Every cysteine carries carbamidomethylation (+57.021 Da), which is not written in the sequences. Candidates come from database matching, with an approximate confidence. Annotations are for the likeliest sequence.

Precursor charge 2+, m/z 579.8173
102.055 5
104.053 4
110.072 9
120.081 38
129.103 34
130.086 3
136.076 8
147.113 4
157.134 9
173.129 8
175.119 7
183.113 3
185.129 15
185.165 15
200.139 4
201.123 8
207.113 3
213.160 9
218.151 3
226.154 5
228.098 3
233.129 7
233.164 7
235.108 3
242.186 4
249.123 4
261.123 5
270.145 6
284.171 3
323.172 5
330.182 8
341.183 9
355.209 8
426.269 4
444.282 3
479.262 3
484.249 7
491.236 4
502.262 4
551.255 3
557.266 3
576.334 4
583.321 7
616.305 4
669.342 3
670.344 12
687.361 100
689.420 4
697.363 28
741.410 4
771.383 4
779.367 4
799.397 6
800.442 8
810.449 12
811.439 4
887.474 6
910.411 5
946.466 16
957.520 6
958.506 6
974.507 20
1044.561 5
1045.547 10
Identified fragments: M immonium (104.053) | a2 (157.134) | y1 (175.119) | b2 (185.129) | b4-H2O (341.183) | y4 (491.236) | y6-NH3 (670.344) | y6 (687.361) | y7 (800.442) | y8 (887.474) | y9 (974.507) | y10 (1045.547)
Top hit: LASSLPVGQMR
Confidence: 99%
Modified residues: none; Monoisotopic mass: 1157.6227 Da; Precursor mass error: -2.3 ppm; Intensity explained: 35%; From protein: Cilia- and flagella-associated protein 418 (Tb04.2L9.1190, Q581R2); Organism: Trypanosoma brucei; Measured neutral mass: 1157.620 Da; Order taken from the database: P6-V7, G8-M10
Likely also present: LSFLNVEHAK (2+), giving y1 (147.113) | b2 (201.123) | y2 (218.151) | y3 (355.209) | y4 (484.249) | y5 (583.321) | y6 (697.363) | y7 (810.449) | y8 (957.520)

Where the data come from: Species of origin: Trypanosoma brucei. Experimental condition: material: cells; time: bloodstream form. Proteolysis: trypsin. For these measurements the instrument was Q Exactive. The software merged each recognised isotope cluster into one peak at charge 1.